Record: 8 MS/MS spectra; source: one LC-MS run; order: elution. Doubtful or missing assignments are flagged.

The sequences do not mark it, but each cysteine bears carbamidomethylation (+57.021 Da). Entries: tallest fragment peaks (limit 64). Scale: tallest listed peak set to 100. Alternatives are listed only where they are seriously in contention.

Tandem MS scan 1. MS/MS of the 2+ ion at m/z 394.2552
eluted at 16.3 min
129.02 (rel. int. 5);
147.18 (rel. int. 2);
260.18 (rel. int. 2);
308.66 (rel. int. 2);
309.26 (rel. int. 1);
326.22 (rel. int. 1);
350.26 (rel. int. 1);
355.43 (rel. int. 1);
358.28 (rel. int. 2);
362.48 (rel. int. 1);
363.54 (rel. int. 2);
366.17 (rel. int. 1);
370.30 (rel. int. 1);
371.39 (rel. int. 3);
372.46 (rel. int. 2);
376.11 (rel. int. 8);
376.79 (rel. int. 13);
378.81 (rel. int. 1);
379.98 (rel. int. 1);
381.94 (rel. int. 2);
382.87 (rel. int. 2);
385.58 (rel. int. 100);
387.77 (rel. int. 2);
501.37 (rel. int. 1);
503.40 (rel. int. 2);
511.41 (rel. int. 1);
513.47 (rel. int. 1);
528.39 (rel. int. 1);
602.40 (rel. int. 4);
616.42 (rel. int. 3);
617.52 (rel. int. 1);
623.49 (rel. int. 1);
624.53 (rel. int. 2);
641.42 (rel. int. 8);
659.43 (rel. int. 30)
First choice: KGTIQIK 98%
Ions assigned: {"129.02": "y1-H2O", "147.18": "y1", "371.39": "y3-NH3", "385.58": "prec-H2O++", "602.40": "y5", "624.53": "b6-NH3", "659.43": "y6"}

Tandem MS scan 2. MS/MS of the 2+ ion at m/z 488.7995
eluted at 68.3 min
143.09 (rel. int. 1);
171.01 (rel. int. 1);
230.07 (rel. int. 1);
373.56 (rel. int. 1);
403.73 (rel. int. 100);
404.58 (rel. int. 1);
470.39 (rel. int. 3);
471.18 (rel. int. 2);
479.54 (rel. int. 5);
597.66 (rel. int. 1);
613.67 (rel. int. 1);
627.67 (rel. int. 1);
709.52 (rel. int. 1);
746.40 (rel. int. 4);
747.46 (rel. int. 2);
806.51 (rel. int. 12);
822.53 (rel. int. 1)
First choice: none found

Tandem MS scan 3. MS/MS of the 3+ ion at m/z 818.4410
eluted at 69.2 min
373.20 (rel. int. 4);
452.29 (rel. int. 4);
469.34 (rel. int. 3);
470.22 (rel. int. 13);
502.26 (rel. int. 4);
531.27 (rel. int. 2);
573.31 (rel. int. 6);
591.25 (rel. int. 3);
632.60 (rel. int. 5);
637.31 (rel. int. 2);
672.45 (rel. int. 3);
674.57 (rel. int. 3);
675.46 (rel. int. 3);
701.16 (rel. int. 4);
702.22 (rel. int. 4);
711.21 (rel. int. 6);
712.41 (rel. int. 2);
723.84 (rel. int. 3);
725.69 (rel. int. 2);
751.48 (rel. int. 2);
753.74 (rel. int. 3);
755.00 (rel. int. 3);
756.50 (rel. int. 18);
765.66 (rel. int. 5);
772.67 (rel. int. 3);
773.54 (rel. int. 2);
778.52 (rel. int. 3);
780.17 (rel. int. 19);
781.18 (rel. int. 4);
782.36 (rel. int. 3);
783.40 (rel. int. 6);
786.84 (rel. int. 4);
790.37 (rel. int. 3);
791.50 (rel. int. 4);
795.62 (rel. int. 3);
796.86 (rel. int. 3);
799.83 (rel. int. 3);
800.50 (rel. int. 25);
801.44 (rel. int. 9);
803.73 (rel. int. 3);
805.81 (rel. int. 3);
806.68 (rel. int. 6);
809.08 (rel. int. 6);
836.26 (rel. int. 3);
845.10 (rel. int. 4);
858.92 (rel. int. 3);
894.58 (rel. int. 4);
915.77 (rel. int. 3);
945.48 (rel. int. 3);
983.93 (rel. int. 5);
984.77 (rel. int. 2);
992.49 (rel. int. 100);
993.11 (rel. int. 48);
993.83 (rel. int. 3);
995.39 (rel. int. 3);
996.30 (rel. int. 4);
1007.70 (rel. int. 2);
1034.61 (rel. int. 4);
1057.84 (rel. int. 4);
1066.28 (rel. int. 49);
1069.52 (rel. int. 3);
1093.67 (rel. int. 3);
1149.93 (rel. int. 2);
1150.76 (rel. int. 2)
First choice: unknown

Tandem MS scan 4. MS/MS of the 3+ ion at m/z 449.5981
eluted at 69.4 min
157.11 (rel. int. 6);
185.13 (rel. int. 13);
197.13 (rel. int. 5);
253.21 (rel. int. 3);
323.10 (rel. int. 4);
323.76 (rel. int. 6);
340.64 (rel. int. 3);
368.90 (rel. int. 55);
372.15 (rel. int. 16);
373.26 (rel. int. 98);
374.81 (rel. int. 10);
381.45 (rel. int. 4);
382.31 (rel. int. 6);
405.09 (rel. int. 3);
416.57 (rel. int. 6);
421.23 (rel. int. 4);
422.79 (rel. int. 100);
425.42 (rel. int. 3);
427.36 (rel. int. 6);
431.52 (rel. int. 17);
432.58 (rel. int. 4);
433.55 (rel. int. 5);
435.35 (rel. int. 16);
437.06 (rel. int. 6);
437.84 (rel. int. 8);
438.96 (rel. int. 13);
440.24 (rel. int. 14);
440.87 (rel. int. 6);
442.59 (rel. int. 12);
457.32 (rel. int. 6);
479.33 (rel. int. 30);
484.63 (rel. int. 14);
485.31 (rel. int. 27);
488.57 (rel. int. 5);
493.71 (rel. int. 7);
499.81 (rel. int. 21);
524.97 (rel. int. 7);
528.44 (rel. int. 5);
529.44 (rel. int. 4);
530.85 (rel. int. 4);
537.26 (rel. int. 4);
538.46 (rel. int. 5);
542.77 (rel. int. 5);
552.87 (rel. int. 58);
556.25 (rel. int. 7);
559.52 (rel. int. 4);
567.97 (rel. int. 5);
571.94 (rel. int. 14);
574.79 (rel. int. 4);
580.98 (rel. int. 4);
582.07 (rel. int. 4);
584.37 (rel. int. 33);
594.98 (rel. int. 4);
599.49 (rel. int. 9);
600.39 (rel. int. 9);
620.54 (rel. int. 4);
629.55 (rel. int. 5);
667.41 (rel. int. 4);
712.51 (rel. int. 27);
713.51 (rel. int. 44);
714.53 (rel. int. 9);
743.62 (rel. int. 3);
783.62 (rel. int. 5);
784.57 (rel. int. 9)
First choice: unknown

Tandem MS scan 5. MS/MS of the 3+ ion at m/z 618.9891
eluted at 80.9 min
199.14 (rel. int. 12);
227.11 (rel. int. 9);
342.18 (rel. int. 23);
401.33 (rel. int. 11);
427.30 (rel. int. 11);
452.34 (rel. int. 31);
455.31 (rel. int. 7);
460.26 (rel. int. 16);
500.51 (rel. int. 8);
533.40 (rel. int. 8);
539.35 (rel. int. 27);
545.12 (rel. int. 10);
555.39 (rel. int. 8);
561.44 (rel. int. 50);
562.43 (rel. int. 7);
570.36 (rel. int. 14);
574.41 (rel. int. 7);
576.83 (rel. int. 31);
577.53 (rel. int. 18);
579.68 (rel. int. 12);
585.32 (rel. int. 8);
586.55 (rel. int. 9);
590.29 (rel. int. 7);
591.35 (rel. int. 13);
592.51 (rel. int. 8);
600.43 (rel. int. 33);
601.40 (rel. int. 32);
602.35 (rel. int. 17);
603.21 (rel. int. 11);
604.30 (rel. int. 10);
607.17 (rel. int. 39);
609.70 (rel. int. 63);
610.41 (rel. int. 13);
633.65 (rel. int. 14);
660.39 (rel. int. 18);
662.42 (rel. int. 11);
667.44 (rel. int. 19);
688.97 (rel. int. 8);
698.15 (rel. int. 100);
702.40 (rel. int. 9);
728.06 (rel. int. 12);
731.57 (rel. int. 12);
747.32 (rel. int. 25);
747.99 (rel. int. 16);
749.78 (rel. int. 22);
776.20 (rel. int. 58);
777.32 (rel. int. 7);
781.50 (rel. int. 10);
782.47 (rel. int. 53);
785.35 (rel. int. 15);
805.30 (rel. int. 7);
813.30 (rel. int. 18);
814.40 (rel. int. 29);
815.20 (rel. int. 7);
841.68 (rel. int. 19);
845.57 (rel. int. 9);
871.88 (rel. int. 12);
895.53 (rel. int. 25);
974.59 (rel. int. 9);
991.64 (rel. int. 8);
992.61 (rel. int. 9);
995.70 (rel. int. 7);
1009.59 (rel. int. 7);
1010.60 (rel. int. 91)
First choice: not identified

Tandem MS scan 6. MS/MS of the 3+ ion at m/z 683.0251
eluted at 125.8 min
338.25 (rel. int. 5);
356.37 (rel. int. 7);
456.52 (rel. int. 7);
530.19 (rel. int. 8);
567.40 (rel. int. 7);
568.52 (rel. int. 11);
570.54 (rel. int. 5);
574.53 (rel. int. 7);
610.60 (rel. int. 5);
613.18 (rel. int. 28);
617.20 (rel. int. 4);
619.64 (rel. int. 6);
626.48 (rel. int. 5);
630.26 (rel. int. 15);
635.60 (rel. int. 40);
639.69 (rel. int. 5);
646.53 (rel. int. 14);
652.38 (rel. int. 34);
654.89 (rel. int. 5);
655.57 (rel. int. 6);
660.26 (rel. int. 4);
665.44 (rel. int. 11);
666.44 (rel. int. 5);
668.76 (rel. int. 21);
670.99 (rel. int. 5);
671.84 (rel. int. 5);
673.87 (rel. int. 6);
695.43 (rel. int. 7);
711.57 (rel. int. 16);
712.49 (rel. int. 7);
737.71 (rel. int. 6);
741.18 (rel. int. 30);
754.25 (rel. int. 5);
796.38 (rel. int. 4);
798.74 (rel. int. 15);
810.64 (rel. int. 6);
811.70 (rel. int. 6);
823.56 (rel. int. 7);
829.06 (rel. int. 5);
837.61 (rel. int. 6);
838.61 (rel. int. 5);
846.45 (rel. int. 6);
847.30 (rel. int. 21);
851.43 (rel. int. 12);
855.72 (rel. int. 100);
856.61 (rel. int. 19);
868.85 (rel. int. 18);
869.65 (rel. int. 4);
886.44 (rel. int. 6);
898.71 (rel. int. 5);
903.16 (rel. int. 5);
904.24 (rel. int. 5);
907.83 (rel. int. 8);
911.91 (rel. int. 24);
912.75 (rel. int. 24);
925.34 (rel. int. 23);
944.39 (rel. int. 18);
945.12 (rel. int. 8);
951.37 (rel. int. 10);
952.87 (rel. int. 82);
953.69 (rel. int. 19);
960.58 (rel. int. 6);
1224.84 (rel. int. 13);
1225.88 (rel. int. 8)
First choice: unidentified

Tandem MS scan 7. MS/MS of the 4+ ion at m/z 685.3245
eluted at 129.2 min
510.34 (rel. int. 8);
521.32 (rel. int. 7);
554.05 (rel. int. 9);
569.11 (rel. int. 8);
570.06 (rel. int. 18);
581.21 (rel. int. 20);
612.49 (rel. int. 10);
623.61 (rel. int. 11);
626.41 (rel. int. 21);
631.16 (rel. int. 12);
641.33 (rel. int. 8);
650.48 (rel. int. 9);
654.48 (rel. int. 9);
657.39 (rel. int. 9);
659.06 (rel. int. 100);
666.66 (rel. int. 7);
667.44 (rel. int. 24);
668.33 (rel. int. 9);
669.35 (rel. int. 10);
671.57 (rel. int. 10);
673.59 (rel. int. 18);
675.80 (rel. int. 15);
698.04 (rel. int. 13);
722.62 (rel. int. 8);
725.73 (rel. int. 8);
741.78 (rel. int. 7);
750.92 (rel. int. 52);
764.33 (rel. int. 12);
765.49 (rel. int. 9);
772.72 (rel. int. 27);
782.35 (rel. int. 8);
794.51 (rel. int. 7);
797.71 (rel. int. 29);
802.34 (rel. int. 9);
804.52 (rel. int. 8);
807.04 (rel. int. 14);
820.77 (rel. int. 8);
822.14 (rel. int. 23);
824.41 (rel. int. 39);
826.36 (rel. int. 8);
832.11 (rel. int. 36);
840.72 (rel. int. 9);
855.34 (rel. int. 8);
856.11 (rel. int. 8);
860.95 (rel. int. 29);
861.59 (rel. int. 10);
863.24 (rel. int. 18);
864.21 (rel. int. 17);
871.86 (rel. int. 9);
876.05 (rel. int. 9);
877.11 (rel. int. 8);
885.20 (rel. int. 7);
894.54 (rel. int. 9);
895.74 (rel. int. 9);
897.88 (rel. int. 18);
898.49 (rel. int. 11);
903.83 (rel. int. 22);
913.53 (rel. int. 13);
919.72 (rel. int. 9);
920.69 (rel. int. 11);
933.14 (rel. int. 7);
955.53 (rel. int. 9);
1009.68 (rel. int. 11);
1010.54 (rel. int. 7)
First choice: unidentified

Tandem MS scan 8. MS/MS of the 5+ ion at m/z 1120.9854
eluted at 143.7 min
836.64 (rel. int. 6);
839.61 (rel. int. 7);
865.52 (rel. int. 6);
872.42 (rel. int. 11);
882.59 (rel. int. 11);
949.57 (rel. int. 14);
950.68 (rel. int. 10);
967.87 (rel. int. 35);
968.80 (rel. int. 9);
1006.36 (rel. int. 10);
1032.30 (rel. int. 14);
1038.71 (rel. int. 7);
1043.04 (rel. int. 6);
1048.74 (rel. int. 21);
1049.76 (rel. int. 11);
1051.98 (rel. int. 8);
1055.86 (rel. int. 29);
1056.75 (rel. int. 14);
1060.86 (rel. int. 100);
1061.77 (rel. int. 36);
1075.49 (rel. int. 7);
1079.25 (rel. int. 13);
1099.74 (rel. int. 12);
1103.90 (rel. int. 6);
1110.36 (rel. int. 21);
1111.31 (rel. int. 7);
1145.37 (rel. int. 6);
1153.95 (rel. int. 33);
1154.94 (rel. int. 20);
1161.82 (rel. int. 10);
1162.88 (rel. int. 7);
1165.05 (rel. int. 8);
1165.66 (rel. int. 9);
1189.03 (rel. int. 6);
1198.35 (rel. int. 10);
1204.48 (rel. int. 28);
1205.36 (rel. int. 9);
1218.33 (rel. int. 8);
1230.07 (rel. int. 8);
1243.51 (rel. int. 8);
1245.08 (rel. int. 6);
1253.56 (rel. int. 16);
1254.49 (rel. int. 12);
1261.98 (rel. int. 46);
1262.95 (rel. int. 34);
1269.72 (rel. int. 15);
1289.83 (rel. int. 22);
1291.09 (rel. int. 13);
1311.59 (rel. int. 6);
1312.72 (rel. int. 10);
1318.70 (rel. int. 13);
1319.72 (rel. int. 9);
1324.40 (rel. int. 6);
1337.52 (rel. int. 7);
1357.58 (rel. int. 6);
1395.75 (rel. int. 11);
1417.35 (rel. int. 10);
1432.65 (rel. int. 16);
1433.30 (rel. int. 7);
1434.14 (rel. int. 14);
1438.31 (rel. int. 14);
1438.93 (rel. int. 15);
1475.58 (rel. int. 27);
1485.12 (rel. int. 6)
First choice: none found

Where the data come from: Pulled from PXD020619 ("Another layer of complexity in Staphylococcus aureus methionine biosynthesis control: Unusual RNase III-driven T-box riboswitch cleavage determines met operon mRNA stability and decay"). The sample material stems from Staphylococcus aureus subsp. aureus str. Newman. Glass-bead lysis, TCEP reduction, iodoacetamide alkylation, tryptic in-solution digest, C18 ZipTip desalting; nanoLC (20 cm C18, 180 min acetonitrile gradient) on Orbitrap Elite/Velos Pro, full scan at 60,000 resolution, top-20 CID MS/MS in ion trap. The sample was digested using trypsin. Frag. method: CID. Low-resolution MS/MS; allow 0.5 m/z on fragment masses.